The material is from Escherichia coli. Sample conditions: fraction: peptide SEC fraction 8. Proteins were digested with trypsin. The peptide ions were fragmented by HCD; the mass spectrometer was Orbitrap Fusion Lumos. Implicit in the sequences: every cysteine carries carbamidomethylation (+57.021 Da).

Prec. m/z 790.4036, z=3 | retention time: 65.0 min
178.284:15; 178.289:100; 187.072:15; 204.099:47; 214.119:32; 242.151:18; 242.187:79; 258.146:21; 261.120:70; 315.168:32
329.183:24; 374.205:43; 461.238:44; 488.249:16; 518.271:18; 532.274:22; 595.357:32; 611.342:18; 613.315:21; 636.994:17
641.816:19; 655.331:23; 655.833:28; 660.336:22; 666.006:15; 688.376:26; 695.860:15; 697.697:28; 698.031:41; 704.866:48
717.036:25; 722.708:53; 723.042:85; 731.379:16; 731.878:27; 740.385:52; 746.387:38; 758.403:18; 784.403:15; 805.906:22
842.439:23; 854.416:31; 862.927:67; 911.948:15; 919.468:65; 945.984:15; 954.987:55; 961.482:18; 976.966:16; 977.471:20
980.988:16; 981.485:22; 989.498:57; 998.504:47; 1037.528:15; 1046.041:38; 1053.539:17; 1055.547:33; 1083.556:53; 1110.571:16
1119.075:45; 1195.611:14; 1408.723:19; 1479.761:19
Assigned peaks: 187.072 y2-NH3, 204.099 y2, 214.119 b2, 242.151 internal-LGA, 258.146 internal-SLG, 261.120 y3, 315.168 b3, 329.183 internal-NTI, 374.205 y4, 461.238 y5, 518.271 b10-H2O²⁺, 532.274 y6, 655.331 b13²⁺, 655.833 b13²⁺+i, 695.860 b14-H2O²⁺, 704.866 b14²⁺, 731.379 b15-H2O²⁺, 731.878 b15-NH3²⁺, 740.385 b15²⁺, 784.403 parent-H2O³⁺, 805.906 b16²⁺, 842.439 b7, 854.416 b17-NH3²⁺, 862.927 b17²⁺, 919.468 b18²⁺, 945.984 b19-H2O²⁺, 954.987 b19²⁺, 961.482 y10, 989.498 b20-H2O²⁺, 998.504 b20²⁺, 1046.041 b21-H2O²⁺, 1053.539 b10, 1083.556 b22²⁺, 1110.571 b23-NH3²⁺, 1119.075 b23²⁺, 1195.611 b12, 1408.723 b14, 1479.761 b15
Match: VNTIEERPGGAANVAMNIASLGAN, 99%
Mods: none; Chemical formula: C98H165N31O35S; Precursor mass error: +3.6 ppm; Bonds covered: 16 of 23; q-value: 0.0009; Protein: Bifunctional protein HldE (hldE, Q7AAQ7); Precursor neutral mass: 2368.189 Da; Order not shown by the fragments: V1-N2, I4-R7, P8-G10